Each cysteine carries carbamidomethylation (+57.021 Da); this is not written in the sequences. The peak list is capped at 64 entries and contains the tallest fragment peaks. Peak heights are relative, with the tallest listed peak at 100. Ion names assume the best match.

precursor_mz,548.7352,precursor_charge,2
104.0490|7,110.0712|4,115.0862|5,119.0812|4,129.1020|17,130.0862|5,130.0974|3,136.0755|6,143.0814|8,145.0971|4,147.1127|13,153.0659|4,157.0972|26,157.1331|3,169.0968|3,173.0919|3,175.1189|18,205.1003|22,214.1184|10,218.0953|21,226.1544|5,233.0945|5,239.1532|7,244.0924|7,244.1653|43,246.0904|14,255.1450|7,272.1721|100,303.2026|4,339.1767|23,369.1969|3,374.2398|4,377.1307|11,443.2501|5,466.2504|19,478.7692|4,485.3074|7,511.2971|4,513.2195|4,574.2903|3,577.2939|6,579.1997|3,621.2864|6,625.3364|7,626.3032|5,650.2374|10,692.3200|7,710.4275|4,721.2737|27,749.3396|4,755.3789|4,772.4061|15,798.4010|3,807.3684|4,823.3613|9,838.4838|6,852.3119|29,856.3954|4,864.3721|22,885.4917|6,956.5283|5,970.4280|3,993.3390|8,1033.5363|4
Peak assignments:
ion	m/z
y1	147.1127
y2	244.1653
y5	621.2864
y6	749.3396
y7	864.3721
b2	233.0945
y1-H2O	129.1020
y1-NH3	130.0862
y2-H2O	226.1544
a2	205.1003
Candidates, best first: {"TMDQFDDPK": "very strong"}
Modified residues: none; Calculated mass: 1095.4543 Da; Mass error: +1.4 ppm; Explained intensity: 21%; Backbone bonds with an ion: 5 of 8; Protein match: Vacuolar ATP synthase subunit S1 (g.34295, A0A1B6GDB5); Observed mass: 1095.456 Da; Order taken from the database: T1-M2, F5-D7

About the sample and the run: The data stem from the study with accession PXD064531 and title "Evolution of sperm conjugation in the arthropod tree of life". Experimental condition: organism: Cuerna striata; material: spermatostyles (pooled from several males); extract: SDS-PAGE gel slice, in-gel tryptic digest; fraction: gel slice 2. Peptides were generated by digestion with trypsin. The instrument in this experiment was Orbitrap Fusion Lumos.